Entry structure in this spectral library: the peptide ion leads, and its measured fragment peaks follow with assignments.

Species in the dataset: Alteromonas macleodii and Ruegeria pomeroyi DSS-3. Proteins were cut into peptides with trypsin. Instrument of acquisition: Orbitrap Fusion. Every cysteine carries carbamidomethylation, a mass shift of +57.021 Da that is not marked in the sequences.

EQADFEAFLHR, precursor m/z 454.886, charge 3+
175.119 66 y1
185.165 14
187.071 10 int AD
191.117 9
195.076 18
212.103 23
223.071 14
235.107 54 int DF-CO
240.097 75 b2-H2O
249.123 21 int FE-CO
252.146 8
263.102 22 int DF
277.117 28 int FE
286.668 10 y4++
294.108 8
295.150 12 y2-NH3
311.134 11 b3-H2O
312.177 54 y2
322.187 12 y5++
334.138 8 int ADF
348.155 12 int FEA
359.203 9
363.130 12
377.703 19 y6-H2O++
392.144 12 int DFE
409.135 19
425.261 68 y3
426.162 9 b4-H2O
430.241 8
460.242 13 y7++
463.182 10 int ADFE
517.755 8 y8++
526.762 10
572.330 70 y4
576.295 41
632.839 13
643.366 100 y5
754.396 11 y6-H2O
772.409 50 y6
919.477 15 y7
Estimated probability: 99%